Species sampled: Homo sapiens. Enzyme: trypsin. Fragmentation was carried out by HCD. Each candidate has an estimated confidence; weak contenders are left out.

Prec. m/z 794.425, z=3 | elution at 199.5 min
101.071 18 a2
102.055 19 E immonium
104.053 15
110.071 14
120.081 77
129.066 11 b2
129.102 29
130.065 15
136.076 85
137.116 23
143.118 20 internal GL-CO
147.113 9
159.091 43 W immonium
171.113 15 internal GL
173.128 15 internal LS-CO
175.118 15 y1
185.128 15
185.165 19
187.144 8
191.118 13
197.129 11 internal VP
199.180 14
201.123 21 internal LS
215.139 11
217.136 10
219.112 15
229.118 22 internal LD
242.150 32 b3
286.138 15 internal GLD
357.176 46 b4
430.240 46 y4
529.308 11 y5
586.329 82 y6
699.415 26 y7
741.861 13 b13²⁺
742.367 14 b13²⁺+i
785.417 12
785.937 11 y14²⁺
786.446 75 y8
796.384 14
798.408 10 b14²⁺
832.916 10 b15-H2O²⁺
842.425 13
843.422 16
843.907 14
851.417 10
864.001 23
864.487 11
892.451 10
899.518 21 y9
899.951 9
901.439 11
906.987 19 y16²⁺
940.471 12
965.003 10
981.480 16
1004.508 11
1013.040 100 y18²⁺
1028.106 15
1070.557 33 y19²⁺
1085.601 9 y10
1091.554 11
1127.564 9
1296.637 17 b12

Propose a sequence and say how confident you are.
{"AGLDPDLETRDIWLSLGVPASR": "confident"}

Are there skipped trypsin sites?
The enzyme failed to cut after R10, giving a count of 1.

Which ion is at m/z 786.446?
Peak m/z 786.446 -> y8: the last 8 residues (SLGVPASR), charge 1+.

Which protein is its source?
Alanine--tRNA ligase, mitochondrial (AARS2, Q5JTZ9), residues 178 to 199.